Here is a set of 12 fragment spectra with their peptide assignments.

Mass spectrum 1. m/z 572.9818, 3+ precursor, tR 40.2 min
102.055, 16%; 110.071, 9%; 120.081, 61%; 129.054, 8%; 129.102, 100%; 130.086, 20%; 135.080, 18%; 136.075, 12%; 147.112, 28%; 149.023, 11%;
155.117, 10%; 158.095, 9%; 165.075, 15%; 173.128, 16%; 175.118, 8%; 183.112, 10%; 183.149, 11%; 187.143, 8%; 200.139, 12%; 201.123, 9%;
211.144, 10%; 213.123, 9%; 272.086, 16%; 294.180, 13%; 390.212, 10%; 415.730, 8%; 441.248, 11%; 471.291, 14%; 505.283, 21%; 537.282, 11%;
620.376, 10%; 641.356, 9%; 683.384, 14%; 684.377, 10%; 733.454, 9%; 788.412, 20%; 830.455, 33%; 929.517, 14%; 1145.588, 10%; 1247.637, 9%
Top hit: KAASITSEVFNKFFK
Est. probability: 99%
Calculated mass: 1715.9247 Da; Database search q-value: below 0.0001; Precursor neutral mass: 1715.924 Da; Order taken from the database: K1-A2, A3-I5, S7-E8, N11-K12
Explained peaks:
  129.102 y1-H2O
  120.081 F immonium
  830.455 y6
  147.112 y1
  788.412 b8
  130.086 y1-NH3
  102.055 E immonium
  173.128 internal-SI-CO
  683.384 y5
  471.291 b5
  929.517 y7
  294.180 y2
  200.139 b2
  441.248 y3
  537.282 internal-FNKF
  183.112 b2-NH3
  390.212 internal-FNK
  1145.588 y9
  641.356 b7-H2O
  201.123 internal-SI
  415.730 y6²⁺

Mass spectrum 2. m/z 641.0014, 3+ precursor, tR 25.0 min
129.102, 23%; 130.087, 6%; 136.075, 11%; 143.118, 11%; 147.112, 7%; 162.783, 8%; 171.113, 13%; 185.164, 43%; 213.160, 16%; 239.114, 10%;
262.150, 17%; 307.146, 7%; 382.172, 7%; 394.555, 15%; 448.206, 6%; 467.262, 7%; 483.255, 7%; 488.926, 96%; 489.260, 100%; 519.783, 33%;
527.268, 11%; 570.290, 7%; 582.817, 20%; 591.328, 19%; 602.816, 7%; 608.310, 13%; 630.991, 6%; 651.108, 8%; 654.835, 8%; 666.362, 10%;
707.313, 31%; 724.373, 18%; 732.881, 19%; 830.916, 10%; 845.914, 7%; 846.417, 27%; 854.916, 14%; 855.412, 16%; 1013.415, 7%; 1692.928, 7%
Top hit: VIEDGPEPRPNLRGESR
Est. probability: 90%
Calculated mass: 1919.9813 Da; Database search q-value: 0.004; Precursor neutral mass: 1919.982 Da; Order taken from the database: V1-I2, G5-E7, P8-E15, S16-R17
Explained peaks:
  185.164 a2
  846.417 y15-NH3²⁺
  582.817 y10-NH3²⁺
  591.328 y10²⁺
  732.881 y13²⁺
  724.373 y13-NH3²⁺
  262.150 y2
  213.160 b2
  855.412 y15²⁺ M+1
  854.916 y15²⁺
  527.268 y14³⁺
  845.914 y15-H2O²⁺

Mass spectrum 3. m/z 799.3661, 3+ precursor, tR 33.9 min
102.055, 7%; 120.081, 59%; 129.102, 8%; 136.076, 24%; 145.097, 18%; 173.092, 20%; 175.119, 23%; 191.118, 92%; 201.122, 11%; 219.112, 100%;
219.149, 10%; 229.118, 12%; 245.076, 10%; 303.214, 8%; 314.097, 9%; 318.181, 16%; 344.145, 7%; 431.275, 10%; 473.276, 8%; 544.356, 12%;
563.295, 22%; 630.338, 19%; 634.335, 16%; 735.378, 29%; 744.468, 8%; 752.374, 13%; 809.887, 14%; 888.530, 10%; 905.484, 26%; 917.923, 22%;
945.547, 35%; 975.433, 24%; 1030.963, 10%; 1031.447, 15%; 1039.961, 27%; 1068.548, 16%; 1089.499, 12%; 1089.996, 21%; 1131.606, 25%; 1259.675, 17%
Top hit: AFVEDSEDEDGAGEGGSSLLQKR
Est. probability: 99%
Calculated mass: 2395.0775 Da; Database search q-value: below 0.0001; Precursor neutral mass: 2395.076 Da; Order taken from the database: A1-F2, S6-E7, E9-D10, G11-A12, G13-E14, G16-S17, S18-L19
Explained peaks:
  219.112 b2
  191.118 a2
  120.081 F immonium
  945.547 y9
  1039.961 y20²⁺
  1131.606 y11
  975.433 y19²⁺
  175.119 y1
  917.923 y18²⁺
  1089.996 y21²⁺ M+1
  630.338 y13²⁺
  1259.675 y13
  318.181 b3
  1031.447 y20-NH3²⁺
  809.887 y16²⁺
  752.374 y15²⁺
  1089.499 y21²⁺
  229.118 internal-VE
  544.356 y4
  201.122 internal-SL
  888.530 y8
  245.076 internal-ED
  431.275 y3
  303.214 y2
  744.468 y6
  473.276 y9²⁺
  102.055 E immonium
  344.145 internal-VED

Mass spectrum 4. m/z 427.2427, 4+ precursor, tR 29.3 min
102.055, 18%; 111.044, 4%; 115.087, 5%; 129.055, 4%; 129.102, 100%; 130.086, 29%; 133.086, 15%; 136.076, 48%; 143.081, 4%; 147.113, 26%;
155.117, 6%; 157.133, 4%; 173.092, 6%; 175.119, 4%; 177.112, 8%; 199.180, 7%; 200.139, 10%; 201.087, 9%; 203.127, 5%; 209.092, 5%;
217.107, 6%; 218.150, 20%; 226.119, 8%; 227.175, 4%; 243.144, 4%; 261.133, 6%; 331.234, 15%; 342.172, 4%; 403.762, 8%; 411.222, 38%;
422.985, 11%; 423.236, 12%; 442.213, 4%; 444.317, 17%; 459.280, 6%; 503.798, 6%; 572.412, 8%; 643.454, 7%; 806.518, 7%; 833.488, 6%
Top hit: KNKEEAAEYAKLLAK
Est. probability: 99%
Calculated mass: 1704.9410 Da; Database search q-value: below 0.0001; Precursor neutral mass: 1704.942 Da; Order taken from the database: K1-N2, K3-A6, A7-E8
Explained peaks:
  129.102 y1-H2O
  136.076 Y immonium
  130.086 y1-NH3
  147.113 y1
  218.150 y2
  102.055 E immonium
  444.317 y4
  331.234 y3
  423.236 precursor-NH3⁴⁺ M+1
  422.985 precursor-NH3⁴⁺
  200.139 y2-H2O
  201.087 internal-EA
  226.119 b2-NH3
  403.762 y7²⁺
  572.412 y5
  643.454 y6
  806.518 y7
  199.180 internal-LL-CO
  173.092 internal-EA-CO
  459.280 y8-H2O²⁺
  503.798 y9²⁺
  115.087 internal-AA-CO
  243.144 b2
  442.213 b8-NH3²⁺
  227.175 internal-LL
  143.081 internal-AA
  342.172 b6-NH3²⁺

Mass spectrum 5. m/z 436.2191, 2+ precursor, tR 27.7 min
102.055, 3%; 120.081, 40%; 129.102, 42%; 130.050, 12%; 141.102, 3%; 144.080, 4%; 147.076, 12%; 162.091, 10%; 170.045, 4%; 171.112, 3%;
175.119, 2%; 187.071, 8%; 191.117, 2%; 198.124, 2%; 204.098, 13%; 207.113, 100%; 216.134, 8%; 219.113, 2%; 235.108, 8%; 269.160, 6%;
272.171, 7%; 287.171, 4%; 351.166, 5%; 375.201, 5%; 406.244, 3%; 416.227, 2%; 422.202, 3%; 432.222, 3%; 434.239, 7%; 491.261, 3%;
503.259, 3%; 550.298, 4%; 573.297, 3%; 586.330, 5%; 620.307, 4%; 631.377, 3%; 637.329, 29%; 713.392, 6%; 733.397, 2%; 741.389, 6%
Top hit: SFSKAFGQ
Est. probability: 99%
Calculated mass: 870.4236 Da; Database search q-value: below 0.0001; Precursor neutral mass: 870.424 Da; Order taken from the database: S1-F2
Explained peaks:
  207.113 a2
  120.081 F immonium
  637.329 y6
  204.098 y2
  130.050 y1-NH3
  147.076 y1
  235.108 b2
  216.134 internal-SK
  187.071 y2-NH3
  434.239 internal-FSKA
  269.160 internal-SKA-H2O
  351.166 y3
  287.171 internal-SKA
  550.298 y5
  620.307 y6-NH3
  432.222 b4-H2O
  422.202 y4
  503.259 b5-H2O
  198.124 internal-SK-H2O
  219.113 internal-AF
  191.117 internal-AF-CO

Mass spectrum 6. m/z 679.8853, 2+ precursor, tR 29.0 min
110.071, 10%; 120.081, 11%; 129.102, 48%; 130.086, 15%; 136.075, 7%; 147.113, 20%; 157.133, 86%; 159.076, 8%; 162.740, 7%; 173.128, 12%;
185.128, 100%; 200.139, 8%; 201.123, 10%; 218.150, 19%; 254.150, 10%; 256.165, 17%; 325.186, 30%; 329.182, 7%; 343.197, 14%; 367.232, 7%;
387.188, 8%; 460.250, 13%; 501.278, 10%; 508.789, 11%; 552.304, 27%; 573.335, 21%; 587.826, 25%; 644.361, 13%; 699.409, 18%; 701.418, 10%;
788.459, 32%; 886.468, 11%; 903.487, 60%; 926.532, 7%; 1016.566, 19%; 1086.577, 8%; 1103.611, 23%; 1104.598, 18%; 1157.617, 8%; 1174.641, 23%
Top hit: ALASIDSKLNQAK
Est. probability: 99%
Calculated mass: 1357.7565 Da; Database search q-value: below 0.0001; Precursor neutral mass: 1357.756 Da; Order taken from the database: S7-K8, N10-Q11
Explained peaks:
  185.128 b2
  157.133 a2
  903.487 y8
  129.102 y1-H2O
  788.459 y7
  325.186 b4-H2O
  552.304 y10²⁺
  587.826 y11²⁺
  1174.641 y11
  1103.611 y10
  573.335 y5
  147.113 y1
  218.150 y2
  1016.566 y9
  256.165 b3
  130.086 y1-NH3
  343.197 b4
  644.361 y12²⁺
  460.250 y4
  508.789 y9²⁺
  886.468 y8-NH3
  201.123 y2-NH3
  200.139 y2-H2O
  1157.617 y11-NH3
  387.188 internal-ASID
  159.076 internal-AS
  1086.577 y10-NH3
  329.182 y3-NH3

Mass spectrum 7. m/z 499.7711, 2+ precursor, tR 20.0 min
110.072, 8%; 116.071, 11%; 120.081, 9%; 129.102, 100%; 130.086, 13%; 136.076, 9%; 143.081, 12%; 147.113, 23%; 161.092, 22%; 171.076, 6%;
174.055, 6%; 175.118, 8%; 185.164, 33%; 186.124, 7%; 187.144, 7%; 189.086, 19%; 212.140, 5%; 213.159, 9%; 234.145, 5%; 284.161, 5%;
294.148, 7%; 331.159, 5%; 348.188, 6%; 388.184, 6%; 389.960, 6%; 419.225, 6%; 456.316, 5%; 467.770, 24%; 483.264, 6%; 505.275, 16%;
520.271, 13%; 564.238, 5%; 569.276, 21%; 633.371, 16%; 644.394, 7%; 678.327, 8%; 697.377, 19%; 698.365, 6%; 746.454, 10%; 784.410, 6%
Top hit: STIKFQM[+15.9949]K
Est. probability: 99%
Calculated mass: 997.5267 Da; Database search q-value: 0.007; Precursor neutral mass: 997.528 Da; Order taken from the database: S1-T2, F5-Q6
Explained peaks:
  129.102 y1-H2O
  467.770 precursor-CH4SO²⁺
  147.113 y1
  161.092 a2
  569.276 y4
  697.377 y5
  189.086 b2
  505.275 y4-CH4SO
  633.371 y5-CH4SO
  130.086 y1-NH3
  746.454 y6-CH4SO
  120.081 F immonium
  294.148 y2
  171.076 b2-H2O
  284.161 b3-H2O

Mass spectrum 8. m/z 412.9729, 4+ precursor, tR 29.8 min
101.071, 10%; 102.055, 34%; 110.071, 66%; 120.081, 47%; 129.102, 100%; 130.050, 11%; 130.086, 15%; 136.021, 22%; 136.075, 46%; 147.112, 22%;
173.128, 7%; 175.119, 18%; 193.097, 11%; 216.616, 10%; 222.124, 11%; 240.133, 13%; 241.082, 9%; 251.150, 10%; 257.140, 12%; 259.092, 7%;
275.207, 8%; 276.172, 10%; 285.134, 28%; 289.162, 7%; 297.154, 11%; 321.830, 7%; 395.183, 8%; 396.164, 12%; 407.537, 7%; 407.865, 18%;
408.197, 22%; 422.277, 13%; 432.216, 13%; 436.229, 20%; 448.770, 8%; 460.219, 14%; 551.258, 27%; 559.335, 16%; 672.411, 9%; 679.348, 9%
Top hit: QKGYEEEIIHFKK
Est. probability: 90%
Calculated mass: 1647.8621 Da; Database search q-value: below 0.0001; Precursor neutral mass: 1647.862 Da; Order taken from the database: Q1-I8
Explained peaks:
  129.102 y1-H2O
  110.071 H immonium
  120.081 b2-H2O²⁺
  136.075 Y immonium
  102.055 E immonium
  147.112 y1
  559.335 y4
  130.086 y1-NH3
  460.219 b4-NH3
  240.133 b2-NH3
  422.277 y3
  297.154 b3-NH3
  101.071 a1
  672.411 y5
  275.207 y2
  448.770 y7-H2O²⁺

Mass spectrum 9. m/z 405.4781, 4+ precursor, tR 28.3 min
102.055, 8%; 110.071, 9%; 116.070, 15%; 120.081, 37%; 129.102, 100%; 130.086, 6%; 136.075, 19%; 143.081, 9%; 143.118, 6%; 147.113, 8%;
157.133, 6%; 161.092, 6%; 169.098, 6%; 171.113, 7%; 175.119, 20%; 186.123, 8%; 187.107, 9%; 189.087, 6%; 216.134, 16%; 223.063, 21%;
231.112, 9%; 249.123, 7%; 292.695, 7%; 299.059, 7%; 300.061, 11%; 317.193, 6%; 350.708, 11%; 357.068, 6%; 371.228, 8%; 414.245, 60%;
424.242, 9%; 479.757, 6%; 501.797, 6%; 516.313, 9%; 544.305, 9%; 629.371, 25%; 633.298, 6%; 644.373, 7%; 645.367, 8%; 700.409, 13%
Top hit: STGKGIVEFASKPAAR
Est. probability: 99%
Calculated mass: 1617.8839 Da; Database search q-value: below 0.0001; Precursor neutral mass: 1617.883 Da; Order taken from the database: S1-T2, G3-I6, V7-E8, S11-K12
Explained peaks:
  414.245 y4
  120.081 F immonium
  629.371 y6
  175.119 y1
  700.409 y7
  350.708 y7²⁺
  544.305 b6
  424.242 y8²⁺
  516.313 a6
  102.055 E immonium
  189.087 b2
  161.092 a2
  317.193 y3
  479.757 y9-H2O²⁺

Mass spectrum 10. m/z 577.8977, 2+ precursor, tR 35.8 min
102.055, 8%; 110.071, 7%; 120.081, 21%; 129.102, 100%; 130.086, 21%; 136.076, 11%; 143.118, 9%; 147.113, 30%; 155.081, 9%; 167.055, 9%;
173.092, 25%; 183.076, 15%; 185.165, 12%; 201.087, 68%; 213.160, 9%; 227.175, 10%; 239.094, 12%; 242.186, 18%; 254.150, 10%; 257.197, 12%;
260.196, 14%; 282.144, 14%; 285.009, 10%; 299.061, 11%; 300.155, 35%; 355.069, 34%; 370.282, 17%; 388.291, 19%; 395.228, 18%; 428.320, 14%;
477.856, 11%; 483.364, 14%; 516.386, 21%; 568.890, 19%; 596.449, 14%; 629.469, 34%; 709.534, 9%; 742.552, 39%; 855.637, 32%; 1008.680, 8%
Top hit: EAVLLLKKLK
Est. probability: 99%
Calculated mass: 1153.7798 Da; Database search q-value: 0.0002; Precursor neutral mass: 1153.781 Da; Order taken from the database: E1-A2
Explained peaks:
  129.102 y1-H2O
  201.087 b2
  742.552 y6
  300.155 b3
  629.469 y5
  855.637 y7
  147.113 y1
  173.092 a2
  130.086 y1-NH3
  516.386 y4
  388.291 y3
  568.890 precursor-H2O²⁺
  242.186 y2-H2O
  395.228 b4-H2O
  370.282 y3-H2O
  183.076 b2-H2O
  282.144 b3-H2O
  260.196 y2
  428.320 y7²⁺
  483.364 internal-LLKK
  185.165 internal-VL-CO
  257.197 internal-KK
  477.856 y8²⁺
  227.175 internal-LL
  213.160 internal-VL
  1008.680 b9
  102.055 a1

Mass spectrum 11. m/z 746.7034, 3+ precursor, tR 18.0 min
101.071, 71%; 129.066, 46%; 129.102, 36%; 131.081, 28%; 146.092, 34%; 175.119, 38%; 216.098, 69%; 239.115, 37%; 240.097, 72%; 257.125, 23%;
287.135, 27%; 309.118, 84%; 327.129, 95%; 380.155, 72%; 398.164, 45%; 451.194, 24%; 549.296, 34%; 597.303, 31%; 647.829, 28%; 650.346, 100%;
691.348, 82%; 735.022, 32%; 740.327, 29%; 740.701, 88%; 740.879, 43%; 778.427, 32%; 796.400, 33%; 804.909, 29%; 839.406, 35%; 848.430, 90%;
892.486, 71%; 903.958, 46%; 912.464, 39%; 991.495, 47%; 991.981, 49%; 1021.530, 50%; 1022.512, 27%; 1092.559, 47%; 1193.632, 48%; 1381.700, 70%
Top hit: QQSAQSQVSTTAENKTTTTAR
Est. probability: 99%
Calculated mass: 2237.0884 Da; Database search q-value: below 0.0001; Precursor neutral mass: 2237.088 Da; Order taken from the database: S3-A4, T17-A20
Explained peaks:
  650.346 y6
  327.129 b3-NH3
  848.430 y16²⁺
  740.701 precursor-H2O³⁺
  691.348 y13²⁺
  240.097 b2-NH3
  101.071 a1
  892.486 y8
  1381.700 y13
  216.098 internal-QS
  1021.530 y9
  1193.632 y11
  991.495 y19²⁺
  1092.559 y10
  903.958 y17-NH3²⁺
  398.164 b4-NH3
  740.879 y14²⁺
  912.464 y17²⁺
  175.119 y1
  239.115 b2-H2O
  839.406 b8-H2O
  549.296 y5
  796.400 y15-NH3²⁺
  778.427 y7
  597.303 y11²⁺
  740.327 b7-H2O
  804.909 y15²⁺
  647.829 y12²⁺
  287.135 internal-QSA
  257.125 b2

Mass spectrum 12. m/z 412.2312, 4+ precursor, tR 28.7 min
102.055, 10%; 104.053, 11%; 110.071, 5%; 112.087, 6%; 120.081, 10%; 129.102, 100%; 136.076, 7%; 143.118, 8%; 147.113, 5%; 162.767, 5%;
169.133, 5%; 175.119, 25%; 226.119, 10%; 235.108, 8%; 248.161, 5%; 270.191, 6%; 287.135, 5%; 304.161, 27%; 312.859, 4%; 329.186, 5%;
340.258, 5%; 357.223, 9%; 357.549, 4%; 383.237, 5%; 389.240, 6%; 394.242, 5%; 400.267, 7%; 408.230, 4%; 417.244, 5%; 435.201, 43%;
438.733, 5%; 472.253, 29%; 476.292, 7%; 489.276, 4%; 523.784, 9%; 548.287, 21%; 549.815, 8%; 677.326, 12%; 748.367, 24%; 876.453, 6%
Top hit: RLSDKGLKAELMER
Est. probability: 99%
Calculated mass: 1644.8981 Da; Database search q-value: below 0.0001; Precursor neutral mass: 1644.896 Da; Order taken from the database: R1-L2
Explained peaks:
  435.201 y3
  472.253 b4
  304.161 y2
  175.119 y1
  748.367 y6
  548.287 y4
  677.326 y5
  104.053 M immonium
  102.055 E immonium
  523.784 y9²⁺
  357.223 b3
  549.815 b10²⁺
  476.292 b9-H2O²⁺
  112.087 R-NH3 immonium
  270.191 b2
  876.453 y7
  287.135 y2-NH3
  329.186 b6²⁺
  438.733 y7²⁺

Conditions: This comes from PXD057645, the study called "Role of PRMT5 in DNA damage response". This one is from Homo sapiens. The study examines PRMT5, a symmetric arginine dimethyltransferase, and its interacting nuclear and mitochondrial proteins in human cells, and evaluates arginine methylation of these partners. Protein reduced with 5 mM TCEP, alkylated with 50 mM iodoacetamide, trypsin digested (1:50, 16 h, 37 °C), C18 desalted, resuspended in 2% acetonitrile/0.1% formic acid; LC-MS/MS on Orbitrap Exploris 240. Proteins were digested with trypsin. Spectra from Orbitrap Exploris 240, fragmentation method HCD.